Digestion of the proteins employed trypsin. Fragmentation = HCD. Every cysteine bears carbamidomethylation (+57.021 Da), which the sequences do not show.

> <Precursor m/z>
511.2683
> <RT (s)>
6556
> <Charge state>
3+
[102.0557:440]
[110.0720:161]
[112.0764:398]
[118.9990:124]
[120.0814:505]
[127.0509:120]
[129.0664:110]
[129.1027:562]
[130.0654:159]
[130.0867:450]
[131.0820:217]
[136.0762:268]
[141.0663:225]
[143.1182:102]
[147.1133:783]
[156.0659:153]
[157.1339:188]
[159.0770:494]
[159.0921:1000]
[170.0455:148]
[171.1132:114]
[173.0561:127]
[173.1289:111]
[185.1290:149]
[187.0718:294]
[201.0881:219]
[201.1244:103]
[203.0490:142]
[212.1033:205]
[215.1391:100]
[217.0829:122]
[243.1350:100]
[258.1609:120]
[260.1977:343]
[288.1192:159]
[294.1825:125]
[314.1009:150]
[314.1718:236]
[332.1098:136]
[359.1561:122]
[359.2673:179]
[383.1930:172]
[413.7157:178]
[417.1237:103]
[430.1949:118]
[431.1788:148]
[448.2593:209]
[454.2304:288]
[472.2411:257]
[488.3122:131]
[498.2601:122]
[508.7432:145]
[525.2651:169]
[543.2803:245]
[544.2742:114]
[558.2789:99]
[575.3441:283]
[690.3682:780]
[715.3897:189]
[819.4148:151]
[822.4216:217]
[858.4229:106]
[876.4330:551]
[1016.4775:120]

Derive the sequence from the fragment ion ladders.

The precursor at m/z 511.2683, charge 3+, has a neutral mass of 1530.783 Da.

Reading from the C-terminal end, the y series starts at water plus a proton (19.018):
y1 147.1133: +128.0955 = K
y2 260.1977: +113.0844 = L/I
y3 359.2673: +99.0696 = V
y4 488.3122: +129.0449 = E
y5 575.3441: +87.0319 = S
y6 690.3682: +115.0241 = a gap consistent with D
y7 819.4148: +129.0466 = E
y8 876.4330: +57.0182 = G
Remainder from the last y ion to MH+: 655.36 = residues not identified by this step

b series | from N-terminus | start H+ (1.007):
b2 159.0770: +158.0697 = a gap that fits A + S, or G + T (order open)
b4 359.1561: +200.0791 = a gap that fits A + E (order open)
b5 472.2411: +113.0850 = L/I
b6 543.2803: +71.0392 = A

Given the precursor mass, the b ion at 543.2803 and the y ion at 876.4330 break bonds that are 113.08 apart: L/I

Putting the steps together: (158.0697 Da)(200.0791 Da)LALGE(115.0241 Da)SEVLK. This is not a full sequence. L stands for leucine or isoleucine, which have the same mass.

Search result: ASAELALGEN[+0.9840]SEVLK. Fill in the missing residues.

158.0697 Da is AS, whose residues add up to 158.069.
200.0791 Da is AE, whose residues add up to 200.080.
115.0241 Da is N[+0.9840], whose residues add up to 115.027.
Peptide mass: 1530.778 Da (calculated).

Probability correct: 0.99
Marked peaks: y1 (147.11) | y6 (690.37) | y1-H2O (129.10) | y8 (876.43) | b2 (159.08) | y1-NH3 (130.09) | immonium E (102.06) | y2 (260.20) | internal-GE (187.07) | b5-H2O (454.23) | y5 (575.34) | b5 (472.24) | b6 (543.28) | internal-AEL (314.17) | b2-H2O (141.07) | internal-AE (201.09) | a2 (131.08) | b3-H2O (212.10) | internal-LA-CO (157.13) | y3 (359.27) | b6-H2O (525.27) | internal-SAE (288.12) | y7 (819.41) | internal-EN[+0.9840]S-H2O (314.10) | internal-LA (185.13) | internal-N[+0.9840]SEV (431.18) | internal-EN[+0.9840]S (332.11) | y4 (488.31) | internal-SE (217.08) | b4 (359.16) | internal-LG (171.11) | y8-H2O (858.42) | internal-LG-CO (143.12) | internal-EL-CO (215.14) | internal-EL (243.14)